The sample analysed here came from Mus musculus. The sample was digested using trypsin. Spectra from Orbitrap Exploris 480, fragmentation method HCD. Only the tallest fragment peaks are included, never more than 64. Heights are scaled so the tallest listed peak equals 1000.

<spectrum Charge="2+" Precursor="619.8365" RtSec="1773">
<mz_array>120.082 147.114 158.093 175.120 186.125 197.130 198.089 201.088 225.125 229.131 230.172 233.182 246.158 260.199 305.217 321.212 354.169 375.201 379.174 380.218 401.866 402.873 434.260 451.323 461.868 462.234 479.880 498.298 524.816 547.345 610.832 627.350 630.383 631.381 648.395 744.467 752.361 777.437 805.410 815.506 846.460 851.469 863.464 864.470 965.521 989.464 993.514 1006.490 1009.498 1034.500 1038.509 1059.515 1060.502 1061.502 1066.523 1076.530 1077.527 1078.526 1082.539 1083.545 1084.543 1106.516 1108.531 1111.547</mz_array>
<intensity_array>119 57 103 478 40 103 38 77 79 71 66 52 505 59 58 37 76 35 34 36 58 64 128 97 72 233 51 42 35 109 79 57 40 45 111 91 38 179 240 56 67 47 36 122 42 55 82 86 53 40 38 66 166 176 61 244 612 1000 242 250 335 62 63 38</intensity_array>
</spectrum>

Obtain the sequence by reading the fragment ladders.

The precursor ion at m/z 619.8365 carries charge 2+, so its neutral mass is 1237.658 Da.

y-ion series, C-terminus onward, starting at 19.018 (water plus a proton):
y1 175.120: +156.102 = R
y2 246.158: +71.038 = A
y3 375.201: +129.043 = E
y4 462.234: +87.033 = S
y? 805.410: +343.176 = a gap that this step does not resolve
End of the y ladder to MH+: 433.26 = E with the terminal +304.21

b series, reading in from the N-terminus, initial value a proton (1.007):
b1 434.260: +433.253 = E with the terminal +304.21
b2 547.345: +113.085 = L/I
b3 648.395: +101.050 = T
b4 777.437: +129.042 = E
b5 864.470: +87.033 = S
b6 993.514: +129.044 = E
MH+ minus water minus the last b ion: 227.14 = tentatively A + R, or L/I + N, or Q + V, order unknown

Assigned peptide (tmtpro)-ELTESEAR, theoretical mass 1237.647 Da. Telling L from I takes more than these masses.

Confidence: firm
Labelled peaks: {"246.158": "y2", "175.120": "y1", "805.410": "y7", "462.234": "y4", "777.437": "b4", "434.260": "b1", "864.470": "b5", "648.395": "b3", "547.345": "b2", "158.093": "y1-NH3", "993.514": "b6", "610.832": "parent-H2O++", "229.131": "y2-NH3", "846.460": "b5-H2O", "305.217": "cleaved tag", "965.521": "a6", "630.383": "b3-H2O", "375.201": "y3"}